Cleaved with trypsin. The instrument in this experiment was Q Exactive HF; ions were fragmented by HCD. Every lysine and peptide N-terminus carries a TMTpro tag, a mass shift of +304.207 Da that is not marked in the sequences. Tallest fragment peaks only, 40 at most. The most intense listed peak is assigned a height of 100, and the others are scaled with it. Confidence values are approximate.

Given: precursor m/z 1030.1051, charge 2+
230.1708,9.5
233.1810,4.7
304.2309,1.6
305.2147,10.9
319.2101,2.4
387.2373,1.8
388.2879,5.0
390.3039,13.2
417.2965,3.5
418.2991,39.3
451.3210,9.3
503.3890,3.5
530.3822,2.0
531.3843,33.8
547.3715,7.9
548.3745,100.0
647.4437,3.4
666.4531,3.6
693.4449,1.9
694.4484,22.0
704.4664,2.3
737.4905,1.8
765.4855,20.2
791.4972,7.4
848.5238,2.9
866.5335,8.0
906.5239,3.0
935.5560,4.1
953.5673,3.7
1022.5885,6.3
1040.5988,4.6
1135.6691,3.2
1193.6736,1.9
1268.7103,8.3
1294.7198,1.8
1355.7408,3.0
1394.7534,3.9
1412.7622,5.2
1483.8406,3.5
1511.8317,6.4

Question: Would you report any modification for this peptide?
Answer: No, there is none to report.

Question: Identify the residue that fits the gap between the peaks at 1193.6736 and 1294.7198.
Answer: Measured gap 101.0462 versus residue mass 101.0477: a match to threonine (T).

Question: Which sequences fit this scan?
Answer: LIYATSSLDSGVPK
Estimated confidence: confident

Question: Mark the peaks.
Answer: 305.2147 = intact tag; 390.3039 = a1; 418.2991 = b1; 451.3210 = y1; 503.3890 = a2; 531.3843 = b2; 548.3745 = y2; 647.4437 = y3; 666.4531 = a3; 694.4484 = b3; 704.4664 = y4; 737.4905 = a4; 765.4855 = b4; 791.4972 = y5; 848.5238 = b5-H2O; 866.5335 = b5; 906.5239 = y6; 935.5560 = b6-H2O; 953.5673 = b6; 1022.5885 = b7-H2O; 1040.5988 = b7; 1135.6691 = b8-H2O; 1193.6736 = y9; 1268.7103 = b9; 1294.7198 = y10; 1355.7408 = b10; 1394.7534 = b11-H2O; 1412.7622 = b11; 1483.8406 = a12; 1511.8317 = b12

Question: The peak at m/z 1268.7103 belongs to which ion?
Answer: The ion b9 accounts for m/z 1268.7103: the first 9 residues (LIYATSSLD), charge 1+.

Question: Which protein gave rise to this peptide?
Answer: Immunoglobulin kappa chain variable 9-120 (Igkv9-120, P01639), residues 69 to 82; it is shared, with other genes numbering 1.